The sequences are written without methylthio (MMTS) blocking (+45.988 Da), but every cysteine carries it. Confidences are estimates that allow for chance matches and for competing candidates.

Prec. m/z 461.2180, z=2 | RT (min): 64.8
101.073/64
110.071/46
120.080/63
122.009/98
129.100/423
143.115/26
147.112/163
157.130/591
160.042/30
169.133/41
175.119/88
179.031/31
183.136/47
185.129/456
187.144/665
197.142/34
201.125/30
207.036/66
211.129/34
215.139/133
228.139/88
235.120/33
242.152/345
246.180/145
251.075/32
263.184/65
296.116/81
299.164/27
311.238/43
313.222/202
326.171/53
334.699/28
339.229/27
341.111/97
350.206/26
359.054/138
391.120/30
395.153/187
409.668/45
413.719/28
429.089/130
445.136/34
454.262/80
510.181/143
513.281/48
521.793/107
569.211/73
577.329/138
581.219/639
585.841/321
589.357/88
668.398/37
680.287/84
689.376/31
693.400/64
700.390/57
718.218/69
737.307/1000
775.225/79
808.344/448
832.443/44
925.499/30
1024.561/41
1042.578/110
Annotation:
y1 175.119
y3 395.153
y4 510.181
y5 581.219
y6 680.287
y7 737.307
y8 808.344
b2 185.129
b3 242.152
Proposed sequence: LAGVADACR
Estimated probability: 99%
Could also be: none
Molecular formula: C36H64N12O12S2; Error: +0.7 ppm; Bonds covered: 7 of 8; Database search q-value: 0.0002; From protein: KASH domain-containing protein (HPBE_LOCUS4197, A0A3P8AH06); Position in protein: 880-888; Species: Heligmosomoides polygyrus; Stretches of unproven order: A7-C8

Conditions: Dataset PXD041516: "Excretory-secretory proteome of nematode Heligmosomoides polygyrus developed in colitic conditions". Biological source: Heligmosomoides polygyrus bakeri. Sample conditions: material: excretory-secretory products; time: L4 stage (6 days post infection). The digesting enzyme was trypsin. The mass spectrometer was LTQ Orbitrap Elite.